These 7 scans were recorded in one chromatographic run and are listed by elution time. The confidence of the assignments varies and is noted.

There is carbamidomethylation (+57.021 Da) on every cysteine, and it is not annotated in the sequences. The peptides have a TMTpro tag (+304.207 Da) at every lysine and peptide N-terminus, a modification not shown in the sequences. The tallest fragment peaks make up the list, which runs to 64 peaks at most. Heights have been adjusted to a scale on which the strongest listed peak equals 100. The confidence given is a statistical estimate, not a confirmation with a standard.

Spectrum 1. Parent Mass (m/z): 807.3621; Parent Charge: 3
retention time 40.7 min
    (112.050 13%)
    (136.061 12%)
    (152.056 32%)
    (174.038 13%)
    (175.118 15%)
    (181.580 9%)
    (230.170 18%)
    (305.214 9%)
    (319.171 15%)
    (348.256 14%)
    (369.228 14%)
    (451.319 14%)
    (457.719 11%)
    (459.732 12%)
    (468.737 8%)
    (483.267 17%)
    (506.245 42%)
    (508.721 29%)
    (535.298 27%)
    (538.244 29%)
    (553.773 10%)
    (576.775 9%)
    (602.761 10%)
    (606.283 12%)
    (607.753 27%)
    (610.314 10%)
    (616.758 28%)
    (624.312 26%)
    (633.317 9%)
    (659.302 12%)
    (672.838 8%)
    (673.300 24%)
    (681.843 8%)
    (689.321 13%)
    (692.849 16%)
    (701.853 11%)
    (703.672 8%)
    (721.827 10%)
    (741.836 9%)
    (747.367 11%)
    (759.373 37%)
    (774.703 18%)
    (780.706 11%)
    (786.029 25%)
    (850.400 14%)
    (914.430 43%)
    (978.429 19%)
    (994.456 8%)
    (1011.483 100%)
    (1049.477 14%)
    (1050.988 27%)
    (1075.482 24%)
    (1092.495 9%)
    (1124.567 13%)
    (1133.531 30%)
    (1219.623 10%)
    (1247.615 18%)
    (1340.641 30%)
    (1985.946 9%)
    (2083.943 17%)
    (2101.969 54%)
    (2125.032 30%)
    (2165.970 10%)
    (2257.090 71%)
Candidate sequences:
- GSRS[Phospho]EDSELPPQM[Oxidation]ASEGSR (45%)
- GS[Phospho]RSEDSELPPQM[Oxidation]ASEGSR (40%)
Protein match: SH3 and PX domain-containing protein 2A (Sh3pxd2a, O89032) | Protein's organism: Mus musculus
Peaks accounted for (top candidate): y1+ 175.12, y3+ 319.17, y6+ 606.28, y9+ 978.43, y10+ 1075.48, y10++ 538.24, y12++ 659.30, b6++ 508.72, b8++ 616.76, b9++ 673.30, b10++ 721.83, y7-CH4SO+ 689.32, y9-CH4SO+ 914.43, y10-CH4SO+ 1011.48, y10-CH4SO++ 506.25, y11-CH4SO+ 1124.57, y13-CH4SO+ 1340.64, b6-H3PO4++ 459.73, b8-H2O++ 607.75, b9-H3PO4+ 1247.62, b9-H3PO4++ 624.31, b10-H3PO4++ 672.84, p-H3PO4+++ 774.70, p-CH4SO+++ 786.03, whole tag 305.21

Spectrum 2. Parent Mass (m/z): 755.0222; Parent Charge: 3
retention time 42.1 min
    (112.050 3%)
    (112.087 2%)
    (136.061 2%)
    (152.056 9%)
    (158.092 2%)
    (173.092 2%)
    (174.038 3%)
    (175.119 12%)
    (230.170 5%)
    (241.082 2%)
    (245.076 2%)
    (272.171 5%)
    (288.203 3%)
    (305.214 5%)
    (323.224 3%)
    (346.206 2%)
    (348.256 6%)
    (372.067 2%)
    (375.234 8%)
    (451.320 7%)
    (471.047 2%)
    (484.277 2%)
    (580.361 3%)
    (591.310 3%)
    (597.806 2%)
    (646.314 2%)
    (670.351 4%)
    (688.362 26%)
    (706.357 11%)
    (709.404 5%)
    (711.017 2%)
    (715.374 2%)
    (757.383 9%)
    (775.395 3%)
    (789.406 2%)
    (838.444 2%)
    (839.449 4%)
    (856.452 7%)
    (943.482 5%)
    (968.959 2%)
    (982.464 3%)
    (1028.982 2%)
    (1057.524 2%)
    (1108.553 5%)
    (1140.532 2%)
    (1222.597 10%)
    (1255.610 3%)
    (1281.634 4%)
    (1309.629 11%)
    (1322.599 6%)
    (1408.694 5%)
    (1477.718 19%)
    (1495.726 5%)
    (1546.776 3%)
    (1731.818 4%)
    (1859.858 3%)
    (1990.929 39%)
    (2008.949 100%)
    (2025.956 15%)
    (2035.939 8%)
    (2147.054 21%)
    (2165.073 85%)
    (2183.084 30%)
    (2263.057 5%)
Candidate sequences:
- ERESSTNNSVS[Phospho]PSESLR (98%)
Chemical formula: C81[13C]7H149N26[15N]2O39P | Precursor error: -0.1 ppm | Explained intensity: 27% | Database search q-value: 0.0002 | Protein match: Transducin-like enhancer protein 3 (Tle3, Q08122) | Protein's organism: Mus musculus | Order not shown by the fragments: E1-N7, S13-E14
Peaks accounted for: y1+ 175.12, y2+ 288.20, y3+ 375.23, y5+ 591.31, y6+ 688.36, b7+ 1108.55, b8+ 1222.60, b9+ 1309.63, b10+ 1408.69, y1-NH3+ 158.09, y6-H2O+ 670.35, y7-H3PO4+ 757.38, y8-H3PO4+ 856.45, y9-H3PO4+ 943.48, y10-H3PO4+ 1057.52, y16-H3PO4+ 1731.82, b4-NH3+ 789.41, b9-H2O++ 646.31, b11-H3PO4+ 1477.72, a9+ 1281.63, p+ 2263.06, Imm-R-NH3 112.09, whole tag 305.21

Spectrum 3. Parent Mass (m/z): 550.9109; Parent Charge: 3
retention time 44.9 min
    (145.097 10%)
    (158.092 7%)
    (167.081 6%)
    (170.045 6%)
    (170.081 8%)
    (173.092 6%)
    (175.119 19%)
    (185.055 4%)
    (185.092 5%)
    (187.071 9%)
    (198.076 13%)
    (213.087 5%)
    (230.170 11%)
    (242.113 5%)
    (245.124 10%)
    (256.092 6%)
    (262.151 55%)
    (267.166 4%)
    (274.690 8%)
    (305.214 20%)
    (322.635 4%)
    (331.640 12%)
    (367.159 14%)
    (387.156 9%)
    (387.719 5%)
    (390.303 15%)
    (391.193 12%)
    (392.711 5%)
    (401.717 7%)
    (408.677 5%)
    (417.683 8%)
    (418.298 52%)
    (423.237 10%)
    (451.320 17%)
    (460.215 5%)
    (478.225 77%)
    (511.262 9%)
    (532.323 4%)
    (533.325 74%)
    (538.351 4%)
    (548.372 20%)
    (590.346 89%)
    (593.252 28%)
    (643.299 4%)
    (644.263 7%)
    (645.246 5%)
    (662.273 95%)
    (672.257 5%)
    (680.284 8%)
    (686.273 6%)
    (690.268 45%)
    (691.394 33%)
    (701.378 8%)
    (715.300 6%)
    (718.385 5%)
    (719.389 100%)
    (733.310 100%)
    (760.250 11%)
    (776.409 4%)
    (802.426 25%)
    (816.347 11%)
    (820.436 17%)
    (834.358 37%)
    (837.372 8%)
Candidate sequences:
- LDGETAS[Phospho]DSESR (99%)
Chemical formula: C56[13C]7H105N16[15N]2O31P | Precursor error: +0.1 ppm | Explained intensity: 76% | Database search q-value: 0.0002 | Protein match: Phosphatidate cytidylyltransferase 2 (Cds2, Q99L43) | Protein's organism: Mus musculus | Order not shown by the fragments: none
Peaks accounted for: y1+ 175.12, y2+ 262.15, y3+ 391.19, y4+ 478.23, y5+ 593.25, y6+ 760.25, b1+ 418.30, b2+ 533.33, b3+ 590.35, b4+ 719.39, b5+ 820.44, y1-NH3+ 158.09, y2-NH3+ 245.12, y4-H2O+ 460.22, y6-H3PO4+ 662.27, y6-H3PO4++ 331.64, y7-H3PO4+ 733.31, y7-H3PO4++ 367.16, y8-H3PO4+ 834.36, y8-H3PO4++ 417.68, b4-H2O+ 701.38, b5-H2O+ 802.43, a1+ 390.30, a4+ 691.39, internal TA-CO 145.10, internal TA 173.09, internal GE 187.07, whole tag 305.21

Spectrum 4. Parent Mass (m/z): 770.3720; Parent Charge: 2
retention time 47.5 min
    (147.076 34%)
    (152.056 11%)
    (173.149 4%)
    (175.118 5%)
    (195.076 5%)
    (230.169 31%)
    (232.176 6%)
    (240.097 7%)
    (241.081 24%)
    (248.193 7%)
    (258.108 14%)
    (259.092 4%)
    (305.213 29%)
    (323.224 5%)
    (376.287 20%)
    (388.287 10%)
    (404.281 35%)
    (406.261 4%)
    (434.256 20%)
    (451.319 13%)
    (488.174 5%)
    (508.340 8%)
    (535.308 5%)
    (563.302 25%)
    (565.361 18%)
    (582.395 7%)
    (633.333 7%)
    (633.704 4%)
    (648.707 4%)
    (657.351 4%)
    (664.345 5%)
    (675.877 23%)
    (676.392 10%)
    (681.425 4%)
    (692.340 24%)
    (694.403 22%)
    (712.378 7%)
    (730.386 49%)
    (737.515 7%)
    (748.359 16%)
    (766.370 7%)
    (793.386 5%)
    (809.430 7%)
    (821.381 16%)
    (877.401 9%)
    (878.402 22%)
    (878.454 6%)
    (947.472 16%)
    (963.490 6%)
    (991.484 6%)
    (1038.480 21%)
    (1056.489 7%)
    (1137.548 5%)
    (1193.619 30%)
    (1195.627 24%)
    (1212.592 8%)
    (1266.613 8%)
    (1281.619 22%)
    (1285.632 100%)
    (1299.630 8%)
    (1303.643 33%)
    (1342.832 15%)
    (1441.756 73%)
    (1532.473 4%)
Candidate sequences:
- VCS[Phospho]DEGGK (99%)
Chemical formula: C48[13C]14H105N12[15N]4O24PS | Precursor error: -0.2 ppm | Explained intensity: 22% | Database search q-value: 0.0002 | Protein match: VPS9 domain-containing protein 1 (Vps9d1, Q8C190) | Protein's organism: Mus musculus | Order not shown by the fragments: C2-S3
Peaks accounted for: y1+ 451.32, y2+ 508.34, y3+ 565.36, y4+ 694.40, y5+ 809.43, b1+ 404.28, y4-H2O+ 676.39, y6-H3PO4+ 878.45, y7-H3PO4+ 1038.48, b3-H3PO4+ 633.33, b4-H3PO4+ 748.36, b5-H3PO4+ 877.40, a1+ 376.29, whole tag 305.21

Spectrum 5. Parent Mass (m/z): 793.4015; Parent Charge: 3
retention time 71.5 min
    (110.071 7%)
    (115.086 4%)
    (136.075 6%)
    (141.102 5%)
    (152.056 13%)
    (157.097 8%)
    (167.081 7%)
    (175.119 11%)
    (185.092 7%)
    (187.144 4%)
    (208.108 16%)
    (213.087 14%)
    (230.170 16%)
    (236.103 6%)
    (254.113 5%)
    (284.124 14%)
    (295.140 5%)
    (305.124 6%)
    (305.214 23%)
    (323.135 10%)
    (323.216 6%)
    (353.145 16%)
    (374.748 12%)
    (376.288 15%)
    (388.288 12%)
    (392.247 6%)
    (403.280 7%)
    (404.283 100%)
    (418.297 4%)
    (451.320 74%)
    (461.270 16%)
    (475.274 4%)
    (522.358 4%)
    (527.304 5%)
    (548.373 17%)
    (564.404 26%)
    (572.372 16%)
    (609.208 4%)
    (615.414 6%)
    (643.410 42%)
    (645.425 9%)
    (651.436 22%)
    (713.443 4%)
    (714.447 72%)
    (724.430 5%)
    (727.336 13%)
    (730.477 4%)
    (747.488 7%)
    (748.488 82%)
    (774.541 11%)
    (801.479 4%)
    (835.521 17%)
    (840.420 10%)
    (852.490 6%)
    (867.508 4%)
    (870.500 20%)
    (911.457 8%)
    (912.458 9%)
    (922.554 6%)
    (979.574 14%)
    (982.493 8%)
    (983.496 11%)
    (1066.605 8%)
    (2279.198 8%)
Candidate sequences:
- VPAAASS[Phospho]PSCSGSSPSLK (95%)
Chemical formula: C85[13C]14H167N22[15N]4O36PS | Precursor error: -0.8 ppm | Explained intensity: 62% | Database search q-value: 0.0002 | Protein match: Glutamine and serine-rich protein 1 (Qser1, A0A338P6K9) | Protein's organism: Mus musculus | Order not shown by the fragments: P2-A3, S7-C10
Peaks accounted for: y1+ 451.32, y2+ 564.40, y3+ 651.44, y4+ 748.49, y4++ 374.75, y5+ 835.52, y6+ 922.55, y7+ 979.57, y8+ 1066.61, b1+ 404.28, b3+ 572.37, b4+ 643.41, b5+ 714.45, b6+ 801.48, y4-H2O+ 730.48, b7-H3PO4+ 870.50, a1+ 376.29, a4+ 615.41, internal PS-CO 157.10, internal PS-H2O 167.08, internal PS 185.09, whole tag 305.21

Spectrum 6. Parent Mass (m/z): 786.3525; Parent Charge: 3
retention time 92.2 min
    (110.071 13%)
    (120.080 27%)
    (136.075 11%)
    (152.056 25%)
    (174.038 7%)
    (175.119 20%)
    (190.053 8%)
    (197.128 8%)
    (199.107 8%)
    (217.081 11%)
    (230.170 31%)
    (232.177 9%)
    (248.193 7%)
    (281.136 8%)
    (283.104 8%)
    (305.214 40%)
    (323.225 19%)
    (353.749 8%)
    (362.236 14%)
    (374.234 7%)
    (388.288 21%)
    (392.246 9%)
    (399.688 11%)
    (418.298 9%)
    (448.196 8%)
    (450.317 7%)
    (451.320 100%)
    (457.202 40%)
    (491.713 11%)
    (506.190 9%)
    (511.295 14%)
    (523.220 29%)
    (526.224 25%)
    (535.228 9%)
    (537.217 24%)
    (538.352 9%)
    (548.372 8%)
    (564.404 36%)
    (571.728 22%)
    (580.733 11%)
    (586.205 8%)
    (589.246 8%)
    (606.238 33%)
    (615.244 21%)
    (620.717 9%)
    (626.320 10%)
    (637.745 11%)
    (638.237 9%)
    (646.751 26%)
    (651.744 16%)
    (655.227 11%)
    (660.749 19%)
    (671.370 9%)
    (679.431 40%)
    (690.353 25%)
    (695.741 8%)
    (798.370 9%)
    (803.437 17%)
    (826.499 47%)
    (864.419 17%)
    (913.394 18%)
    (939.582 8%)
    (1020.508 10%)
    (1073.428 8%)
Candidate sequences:
- S[Phospho]HDGDDCSCLFDLK (99%)
Chemical formula: C83[13C]14H152N21[15N]4O36PS2 | Precursor error: -0.2 ppm | Explained intensity: 46% | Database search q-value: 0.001 | Order not shown by the fragments: S1-D6, S8-C9
Peaks accounted for: y1+ 451.32, y2+ 564.40, y3+ 679.43, y4+ 826.50, y5+ 939.58, b6++ 506.19, b7++ 586.21, b2-H3PO4+ 511.30, b3-H3PO4+ 626.32, b5-H3PO4+ 798.37, b5-H3PO4++ 399.69, b6-H3PO4+ 913.39, b6-H3PO4++ 457.20, b7-H3PO4+ 1073.43, b7-H3PO4++ 537.22, b8-H3PO4++ 580.73, b8-H2O++ 620.72, b9-H3PO4++ 660.75, Imm-H 110.07, Imm-F 120.08, whole tag 305.21

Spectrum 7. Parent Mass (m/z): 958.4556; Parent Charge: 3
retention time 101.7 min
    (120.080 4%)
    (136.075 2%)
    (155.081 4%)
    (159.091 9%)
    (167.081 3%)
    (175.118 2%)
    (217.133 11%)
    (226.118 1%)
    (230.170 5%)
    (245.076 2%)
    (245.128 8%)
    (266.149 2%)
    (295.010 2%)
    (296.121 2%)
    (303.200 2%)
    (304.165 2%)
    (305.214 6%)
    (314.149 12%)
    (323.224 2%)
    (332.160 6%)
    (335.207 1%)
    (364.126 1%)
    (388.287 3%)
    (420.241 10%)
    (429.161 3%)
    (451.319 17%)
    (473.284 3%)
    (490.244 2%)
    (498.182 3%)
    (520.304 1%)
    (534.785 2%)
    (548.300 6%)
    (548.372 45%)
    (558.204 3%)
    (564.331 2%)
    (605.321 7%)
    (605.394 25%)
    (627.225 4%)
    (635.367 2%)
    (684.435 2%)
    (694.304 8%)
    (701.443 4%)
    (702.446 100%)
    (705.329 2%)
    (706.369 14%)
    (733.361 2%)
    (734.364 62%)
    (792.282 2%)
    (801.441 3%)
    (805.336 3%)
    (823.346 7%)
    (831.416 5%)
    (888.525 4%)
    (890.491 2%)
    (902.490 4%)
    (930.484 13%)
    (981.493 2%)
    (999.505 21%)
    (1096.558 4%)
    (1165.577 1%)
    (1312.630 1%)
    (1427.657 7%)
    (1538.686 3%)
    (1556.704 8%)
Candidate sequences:
- DQGEPVS[Phospho]PSEDEPFSWPGPK (95%)
Chemical formula: C113[13C]14H188N25[15N]4O44P | Precursor error: -0.1 ppm | Explained intensity: 84% | Protein match: Rho GTPase-activating protein 21 (Arhgap21, Q6DFV3) | Protein's organism: Mus musculus | Order not shown by the fragments: S7-S15
Peaks accounted for: y1+ 451.32, y2+ 548.37, y3+ 605.39, y3++ 303.20, y4+ 702.45, y5+ 888.53, b1+ 420.24, b2+ 548.30, b3+ 605.32, b4+ 734.36, b5+ 831.42, b6+ 930.48, y4-H2O+ 684.44, b7-H3PO4+ 999.51, b8-H3PO4+ 1096.56, b10-H3PO4+ 1312.63, b11-H3PO4+ 1427.66, b12-H3PO4+ 1556.70, a2+ 520.30, a4+ 706.37, a6+ 902.49, internal PG 155.08, internal PF-CO 217.13, internal ED 245.08, internal PF 245.13, internal PFS-H2O 314.15, internal PFS 332.16, internal PVS[Phospho] 364.13, internal PSED 429.16, internal PSEDE 558.20, Imm-F 120.08, Imm-W 159.09, whole tag 305.21

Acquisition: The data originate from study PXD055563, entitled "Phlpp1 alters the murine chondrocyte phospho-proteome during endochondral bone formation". The specimen is from Mus musculus. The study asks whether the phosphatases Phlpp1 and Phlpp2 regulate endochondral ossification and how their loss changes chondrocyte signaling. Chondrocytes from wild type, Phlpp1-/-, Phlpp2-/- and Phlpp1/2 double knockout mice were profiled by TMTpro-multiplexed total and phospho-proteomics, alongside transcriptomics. Sample details: material: chondrocytes; extract: phosphopeptide enriched (Fe-NTA); fraction: 03. Digest: trypsin. The instrument used was Orbitrap Fusion Lumos.